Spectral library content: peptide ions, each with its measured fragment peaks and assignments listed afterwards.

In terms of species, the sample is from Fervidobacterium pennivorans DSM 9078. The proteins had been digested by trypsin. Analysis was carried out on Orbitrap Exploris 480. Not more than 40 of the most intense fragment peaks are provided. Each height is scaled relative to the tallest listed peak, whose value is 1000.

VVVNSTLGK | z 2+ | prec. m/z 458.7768
120.0808 (139), 127.0864 (99), 129.1022 (440) <y1-H2O>, 130.0506 (98),
130.0862 (83) <y1-NH3>, 145.0607 (541), 147.1126 (152) <y1>, 171.1492 (1000) <a2>,
175.1186 (154), 186.1236 (132) <y2-H2O>, 187.0704 (145), 199.1441 (465) <b2>,
204.1342 (245) <y2>, 215.1395 (184), 226.5352 (131), 226.5677 (148),
243.1337 (153), 260.1608 (130), 261.1578 (99), 269.1245 (93),
274.1032 (767), 274.1856 (112), 285.1228 (96), 317.2187 (106) <y3>,
358.2083 (363), 387.1879 (143), 415.2300 (961), 505.2990 (97) <y5>,
528.3139 (387), 602.3356 (83), 619.3392 (240) <y6>, 641.3965 (161),
642.4031 (247), 658.3638 (81), 659.3658 (281), 718.4087 (625) <y7>,
771.4385 (118), 789.4089 (120), 817.4826 (115) <y8>, 917.5085 (82)
Confidence in the match: 99%

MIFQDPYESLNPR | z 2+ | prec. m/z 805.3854
120.0807 (346) <imm. F>, 129.1021 (109), 136.0755 (83) <imm. Y>, 143.1178 (47),
147.1127 (56), 165.1022 (99), 172.1154 (131), 181.0971 (48),
204.1341 (110), 217.1368 (732) <a2>, 226.5528 (69), 242.1501 (53),
244.0929 (71) <int(QD)>, 245.1313 (345) <b2>, 258.1086 (64), 272.1718 (105) <y2>,
276.1340 (148) <int(FQ)>, 319.1606 (151), 329.1453 (59), 373.1911 (67),
374.1332 (56), 391.1606 (168) <int(FQD)>, 482.2238 (199), 586.3318 (116) <y5>,
595.3099 (56), 715.3693 (63) <y6>, 753.3380 (43), 822.4359 (44),
878.4367 (64) <y7>, 937.4635 (99), 975.4884 (1000) <y8>, 1036.5287 (75),
1048.5161 (42), 1083.5085 (71), 1090.5160 (291) <y9>, 1107.5681 (79),
1201.5548 (69) <y10-NH3>, 1218.5771 (128) <y10>, 1236.6101 (67), 1365.6460 (177) <y11>
Confidence in the match: 99%

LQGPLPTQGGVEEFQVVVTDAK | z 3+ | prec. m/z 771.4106
120.0807 (1000) <imm. F>, 129.1022 (224) <y1-H2O>, 131.1172 (102), 147.1125 (166) <y1>,
171.1490 (97) <int(VV-CO)>, 183.1486 (124), 199.1443 (115) <int(VV)>, 200.1384 (102) <y2-H2O>,
218.1497 (374) <y2>, 226.5622 (243), 242.1499 (205) <b2>, 259.0897 (120),
268.1655 (118) <int(GPL)>, 276.1344 (227) <int(FQ)>, 319.1396 (151), 327.1644 (111) <int(PTQ)>,
333.1767 (191) <y3>, 351.2026 (96), 379.1988 (130) <b4-NH3>, 434.2241 (484) <y4>,
481.3127 (163) <a5>, 509.3086 (360) <b5>, 512.2844 (107), 533.2930 (466) <y5>,
534.3029 (104), 540.2782 (113) <int(PTQGGV)>, 632.3600 (716) <y6>, 669.3199 (188),
731.4296 (601) <y7>, 798.3646 (197), 842.4651 (177) <y8-NH3>, 859.4883 (312) <y8>,
949.5134 (272) <b10>, 1006.5558 (303) <y9>, 1048.5842 (180) <b11>, 1073.4852 (100),
1135.6010 (163) <y10>, 1177.6196 (122) <b12>, 1264.6384 (202) <y11>, 1306.6567 (198) <b13>
Confidence in the match: 99%